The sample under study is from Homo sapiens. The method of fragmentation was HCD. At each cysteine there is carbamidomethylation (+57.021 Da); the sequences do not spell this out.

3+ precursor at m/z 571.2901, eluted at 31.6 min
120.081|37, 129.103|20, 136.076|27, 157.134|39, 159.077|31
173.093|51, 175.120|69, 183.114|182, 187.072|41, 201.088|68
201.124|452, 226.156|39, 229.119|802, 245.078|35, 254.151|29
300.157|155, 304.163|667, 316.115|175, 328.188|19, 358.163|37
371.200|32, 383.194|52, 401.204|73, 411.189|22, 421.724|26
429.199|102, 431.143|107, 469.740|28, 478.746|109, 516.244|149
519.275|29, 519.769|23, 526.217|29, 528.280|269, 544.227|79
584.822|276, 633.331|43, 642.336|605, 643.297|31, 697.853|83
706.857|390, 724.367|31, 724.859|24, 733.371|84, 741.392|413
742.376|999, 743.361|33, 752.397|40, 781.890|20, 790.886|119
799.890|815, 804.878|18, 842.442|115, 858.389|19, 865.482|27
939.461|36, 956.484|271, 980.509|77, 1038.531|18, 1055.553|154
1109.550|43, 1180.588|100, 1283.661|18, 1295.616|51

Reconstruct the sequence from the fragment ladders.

For precursor m/z 571.2901 and charge 3+: neutral mass 1710.848 Da.

Reading the y ions from the C-terminus, with water plus a proton (19.018) as the start:
y1 175.120: +156.102 = R
y2 304.163: +129.043 = E
y4 516.244: +212.081 = a gap consistent with D + P
y6 741.392: +225.148 = a gap consistent with K + P
y7 842.442: +101.050 = T
y8 956.484: +114.042 = N
y9 1055.553: +99.069 = V
y11 1283.661: +228.108 = a gap consistent with D + L/I, or E + V, or M + P
End of the y ladder to MH+: 428.19 = a gap, left open

b series, read from the N-terminus, starting from a proton (1.007):
b2 229.119: +228.112 = a gap consistent with D + L/I, or E + V, or M + P
b3 300.157: +71.038 = A
b4 429.199: +129.042 = E
b5 544.227: +115.028 = D

Given the precursor mass, the b ion at 544.227 and the y ion at 1055.553 break bonds that are 113.08 apart: L/I

Reading, N- to C-terminus: <228.112>AEDLVNT<225.148><212.081>ER (unresolved stretches are given as masses). Any L could be I.

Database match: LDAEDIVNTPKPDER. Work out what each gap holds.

Gap 228.112 -> LD (228.111)
Gap 225.148 -> PK (225.148)
Gap 212.081 -> PD (212.080)
Calculated mass 1710.842 Da; observed 1710.848 Da.

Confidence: very high
Fragment ions:
- 159.077: DA-CO internal
- 173.093: AE-CO internal
- 175.120: y1
- 187.072: DA internal
- 201.088: AE internal
- 201.124: a2
- 226.156: PK internal
- 229.119: b2
- 245.078: ED internal
- 300.157: b3
- 304.163: y2
- 316.115: DAE internal
- 328.188: DIV internal
- 358.163: EDI internal
- 371.200: y6 2+
- 401.204: a4
- 411.189: b4-H2O
- 421.724: y7 2+
- 429.199: b4
- 431.143: DAED internal
- 469.740: y8-H2O 2+
- 478.746: y8 2+
- 516.244: y4
- 519.275: y9-H2O 2+
- 519.769: y9-NH3 2+
- 526.217: b5-H2O
- 528.280: y9 2+
- 544.227: b5
- 584.822: y10 2+
- 633.331: y11-H2O 2+
- 642.336: y11 2+
- 697.853: y12-H2O 2+
- 706.857: y12 2+
- 724.367: y6-NH3
- 733.371: y13-H2O 2+
- 741.392: y6
- 742.376: y13 2+
- 790.886: y14-H2O 2+
- 799.890: y14 2+
- 842.442: y7
- 939.461: y8-NH3
- 956.484: y8
- 1038.531: y9-NH3
- 1055.553: y9
- 1283.661: y11